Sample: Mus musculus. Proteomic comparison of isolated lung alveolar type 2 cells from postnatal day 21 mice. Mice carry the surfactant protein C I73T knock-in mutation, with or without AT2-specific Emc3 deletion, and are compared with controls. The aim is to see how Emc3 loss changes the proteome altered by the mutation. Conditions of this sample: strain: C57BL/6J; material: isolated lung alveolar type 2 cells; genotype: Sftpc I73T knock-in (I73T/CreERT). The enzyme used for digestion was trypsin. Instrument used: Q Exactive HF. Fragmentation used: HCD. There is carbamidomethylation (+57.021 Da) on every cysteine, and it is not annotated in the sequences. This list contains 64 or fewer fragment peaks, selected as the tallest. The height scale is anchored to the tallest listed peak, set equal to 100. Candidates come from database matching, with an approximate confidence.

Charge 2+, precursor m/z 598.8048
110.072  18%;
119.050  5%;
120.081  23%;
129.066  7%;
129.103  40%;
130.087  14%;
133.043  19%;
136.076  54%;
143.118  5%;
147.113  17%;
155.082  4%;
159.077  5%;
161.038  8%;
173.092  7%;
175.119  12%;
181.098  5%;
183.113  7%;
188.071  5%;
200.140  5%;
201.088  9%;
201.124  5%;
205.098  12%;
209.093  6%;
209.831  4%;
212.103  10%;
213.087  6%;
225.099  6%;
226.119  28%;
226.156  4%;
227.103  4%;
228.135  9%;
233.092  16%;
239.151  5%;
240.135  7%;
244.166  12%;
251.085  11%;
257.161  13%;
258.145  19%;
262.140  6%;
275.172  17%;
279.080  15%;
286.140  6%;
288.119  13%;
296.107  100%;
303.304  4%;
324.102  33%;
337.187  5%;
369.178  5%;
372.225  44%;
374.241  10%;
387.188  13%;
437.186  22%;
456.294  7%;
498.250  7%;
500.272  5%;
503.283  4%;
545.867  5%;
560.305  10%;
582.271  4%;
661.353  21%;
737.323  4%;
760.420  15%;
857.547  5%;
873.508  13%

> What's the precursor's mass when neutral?
First m/z − 1.00728, then × 2: 1195.595 Da.

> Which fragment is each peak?
147.113 (y1), 275.172 (y2), 374.241 (y3), 503.283 (y4), 560.305 (y5), 661.353 (y6), 760.420 (y7), 873.508 (y8), 324.102 (b2), 437.186 (b3), 129.103 (y1-H2O), 130.087 (y1-NH3), 257.161 (y2-H2O), 258.145 (y2-NH3), 133.043 (a1), 296.107 (a2), 159.077 (int(TG)), 183.113 (int(VT-H2O)), 200.140 (int(VQ-CO)), 201.124 (int(VT)), 228.135 (int(VQ)), 286.140 (int(GEV)), 288.119 (int(TGE)), 387.188 (int(VTGE)), 136.076 (Y immonium)

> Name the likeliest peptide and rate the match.
1) CYLVTGEVQK	almost certain

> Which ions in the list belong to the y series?
y1, y2, y3, y4, y5, y6, y7 and y8.